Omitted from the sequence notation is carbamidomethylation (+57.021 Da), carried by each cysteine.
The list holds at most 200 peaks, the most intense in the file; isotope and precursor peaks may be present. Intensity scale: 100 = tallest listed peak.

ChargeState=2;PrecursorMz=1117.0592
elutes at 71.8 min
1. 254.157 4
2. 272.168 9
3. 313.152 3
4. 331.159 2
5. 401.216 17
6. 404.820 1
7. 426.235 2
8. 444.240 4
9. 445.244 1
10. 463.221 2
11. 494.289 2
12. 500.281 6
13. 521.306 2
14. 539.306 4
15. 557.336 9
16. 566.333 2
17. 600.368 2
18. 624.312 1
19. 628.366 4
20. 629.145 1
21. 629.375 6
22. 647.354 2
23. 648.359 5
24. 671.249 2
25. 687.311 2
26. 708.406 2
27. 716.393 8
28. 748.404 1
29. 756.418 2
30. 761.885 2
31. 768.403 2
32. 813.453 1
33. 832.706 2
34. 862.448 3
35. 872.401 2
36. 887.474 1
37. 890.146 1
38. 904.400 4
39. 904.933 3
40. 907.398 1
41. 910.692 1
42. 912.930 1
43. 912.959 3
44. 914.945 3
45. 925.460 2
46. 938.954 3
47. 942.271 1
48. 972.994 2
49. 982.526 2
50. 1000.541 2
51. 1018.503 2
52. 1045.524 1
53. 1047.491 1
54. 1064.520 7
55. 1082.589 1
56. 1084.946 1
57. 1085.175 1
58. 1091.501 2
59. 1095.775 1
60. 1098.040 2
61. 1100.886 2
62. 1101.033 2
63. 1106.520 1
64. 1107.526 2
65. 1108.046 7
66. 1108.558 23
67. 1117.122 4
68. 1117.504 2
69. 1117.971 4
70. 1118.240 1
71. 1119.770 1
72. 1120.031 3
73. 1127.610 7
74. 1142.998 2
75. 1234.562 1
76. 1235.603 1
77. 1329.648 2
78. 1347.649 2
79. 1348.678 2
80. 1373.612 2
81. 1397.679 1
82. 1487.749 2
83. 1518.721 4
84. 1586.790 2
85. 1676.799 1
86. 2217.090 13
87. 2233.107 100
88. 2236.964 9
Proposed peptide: GSVISLASGNLQDENTFVEPR
Confidence: 99%
Next best: none in contention
Chemical formula: C95H153N27O35 | Monoisotopic mass: 2232.1022 Da | Precursor mass error: +0.7 ppm | Share of listed intensity explained: 58% | Backbone bonds with an ion: 14 of 20 | Protein's organism: Flavobacterium johnsoniae | Precursor neutral mass: 2232.104 Da | Order not fixed by the main ion series: G1-I4, G9-N10, D13-E14, P20-R21
Peak identities: 272.17 [y2], 401.22 [y3], 500.28 [y4], 647.35 [y5], 748.40 [y6], 862.45 [y7], 1106.52 [y9], 1234.56 [y10], 1347.65 [y11], 1518.72 [y13], 1676.80 [y15], 938.95 [y17^2], 444.24 [b5], 557.34 [b6], 628.37 [b7], 1127.61 [b12], 1586.79 [b16], 1329.65 [y11-H2O], 426.24 [b5-H2O], 982.53 [b11-NH3], 1108.05 [parent-H2O^2], 1108.56 [parent-NH3^2], 2233.11 [parent], 445.24 [b5 iso1], 1107.53 [y9 iso1]

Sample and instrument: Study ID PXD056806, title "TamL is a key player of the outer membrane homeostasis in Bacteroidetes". Biological source: Flavobacterium johnsoniae. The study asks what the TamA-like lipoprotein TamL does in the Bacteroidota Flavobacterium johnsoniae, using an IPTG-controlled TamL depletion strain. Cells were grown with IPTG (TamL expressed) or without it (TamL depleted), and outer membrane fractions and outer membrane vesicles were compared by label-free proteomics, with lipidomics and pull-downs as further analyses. Recorded for this sample: medium: CYE medium. The digest was prepared with trypsin. Spectrometer: timsTOF Pro.